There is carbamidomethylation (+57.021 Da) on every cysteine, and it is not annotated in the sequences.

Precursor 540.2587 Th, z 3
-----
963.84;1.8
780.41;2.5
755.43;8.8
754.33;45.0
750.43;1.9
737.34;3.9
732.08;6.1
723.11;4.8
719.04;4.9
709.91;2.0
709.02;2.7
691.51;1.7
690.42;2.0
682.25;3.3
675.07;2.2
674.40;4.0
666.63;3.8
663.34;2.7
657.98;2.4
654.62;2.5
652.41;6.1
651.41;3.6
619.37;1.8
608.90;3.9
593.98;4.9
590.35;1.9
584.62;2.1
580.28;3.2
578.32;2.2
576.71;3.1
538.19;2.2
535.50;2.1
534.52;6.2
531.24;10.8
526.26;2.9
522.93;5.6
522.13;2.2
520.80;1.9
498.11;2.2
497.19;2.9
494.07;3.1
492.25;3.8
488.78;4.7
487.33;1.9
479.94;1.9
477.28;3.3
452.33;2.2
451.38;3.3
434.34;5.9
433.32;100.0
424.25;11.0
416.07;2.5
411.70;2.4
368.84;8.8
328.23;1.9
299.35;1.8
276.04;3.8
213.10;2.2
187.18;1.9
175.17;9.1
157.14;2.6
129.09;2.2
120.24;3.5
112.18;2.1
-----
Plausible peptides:
- RDYGFDEREYLR	99%
Theoretical neutral mass: 1617.7536 Da
Precursor error: +0.4 ppm
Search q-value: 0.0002
Measured neutral mass: 1617.754 Da
Order taken from the database: Y3-G4, F5-D6, E7-R8, Y10-L11
Fragment assignments:
| m/z | ion |
|---|---|
| 433.32 | y6++ or y3-H2O |
| 754.33 | b6 |
| 424.25 | y6-H2O++ |
| 175.17 | y1 |
| 755.43 | b6 M+1 |
| 368.84 | b6-H2O++ or y5++ |
| 732.08 | y11++ |
| 674.40 | y10++ |
| 492.25 | b4 |
| 120.24 | Imm-F |
| 451.38 | y3 |
| 580.28 | y4 |
| 157.14 | y1-H2O |
| 129.09 | a1 |

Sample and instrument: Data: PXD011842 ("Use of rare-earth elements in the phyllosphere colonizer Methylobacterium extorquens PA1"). The sample analysed here came from Methylorubrum extorquens PA1. Recorded for this sample: strain: PA1; material: bacterial cells; setting: in planta (Arabidopsis thaliana phyllosphere). Digest: trypsin. Measured on Orbitrap Fusion (HCD). Low-resolution MS/MS; allow 0.5 m/z on fragment masses.